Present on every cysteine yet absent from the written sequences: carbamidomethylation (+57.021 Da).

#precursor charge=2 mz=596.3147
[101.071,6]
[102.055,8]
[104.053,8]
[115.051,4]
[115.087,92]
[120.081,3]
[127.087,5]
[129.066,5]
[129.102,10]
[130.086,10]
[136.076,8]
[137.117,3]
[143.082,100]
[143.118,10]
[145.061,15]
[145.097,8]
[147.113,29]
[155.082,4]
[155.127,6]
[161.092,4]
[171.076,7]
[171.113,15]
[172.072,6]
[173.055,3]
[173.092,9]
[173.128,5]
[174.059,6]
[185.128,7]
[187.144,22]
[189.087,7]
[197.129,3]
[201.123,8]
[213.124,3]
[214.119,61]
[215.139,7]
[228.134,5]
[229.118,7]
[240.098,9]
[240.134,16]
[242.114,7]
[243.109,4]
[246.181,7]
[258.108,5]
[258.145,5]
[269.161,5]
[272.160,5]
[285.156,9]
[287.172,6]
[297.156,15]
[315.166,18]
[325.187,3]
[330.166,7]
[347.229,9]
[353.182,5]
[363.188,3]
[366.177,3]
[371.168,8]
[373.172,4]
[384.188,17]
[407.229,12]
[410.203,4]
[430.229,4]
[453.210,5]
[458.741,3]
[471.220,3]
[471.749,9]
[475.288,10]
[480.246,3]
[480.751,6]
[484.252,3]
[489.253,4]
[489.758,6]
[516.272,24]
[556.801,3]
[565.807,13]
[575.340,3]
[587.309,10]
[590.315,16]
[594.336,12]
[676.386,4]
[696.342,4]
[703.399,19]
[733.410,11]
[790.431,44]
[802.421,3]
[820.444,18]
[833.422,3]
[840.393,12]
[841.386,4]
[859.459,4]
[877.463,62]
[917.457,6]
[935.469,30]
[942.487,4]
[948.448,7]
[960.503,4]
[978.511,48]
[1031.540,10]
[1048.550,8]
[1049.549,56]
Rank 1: (+43.01)-VATSSLDQTVK
P(correct): 0.99
Elemental formula: C49H86N14O20 | Precursor mass error: +0.5 ppm | Matched intensity: 64% | Bonds covered: 10 of 10 | From protein: WD repeat-containing protein 18 (WDR18, Q9BV38) | Species: Homo sapiens | Observed mass: 1190.615 Da
Peak labels:
Q immonium	101.071
a1+	115.087
y1-H2O+	129.102
y1-NH3+	130.086
b1+	143.082
int AT-CO	145.097
y1+	147.113
int AT-H2O	155.082
int TS-CO	161.092
int TS-H2O	171.076
int AT	173.092
int SL-CO	173.128
int TS	189.087
int SL	201.123
b2+	214.119
int LD	229.118
y2+	246.181
a3+	287.172
b3-H2O+	297.156
b3+	315.166
y3+	347.229
b4-H2O+	384.188
y8-H2O++	430.229
b5-H2O+	471.220
y4+	475.288
y9-H2O++	480.751
y9++	489.758
y10-H2O++	516.272
precursor-H2O++	587.309
y5+	590.315
y6+	703.399
y7+	790.431
y8-H2O+	859.459
y8+	877.463
y9-H2O+	960.503
y9+	978.511
y10-H2O+	1031.540
y10+	1049.549

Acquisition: Species: Homo sapiens. Conditions of this sample: material: cells; strain: 143B.TK- and its rho0 derivative (mixed); method: SILAC labelling, Q Exactive; silac mix: rho0 cells versus parental 143B.TK- cells. Protease: trypsin. The spectra were recorded with HCD fragmentation.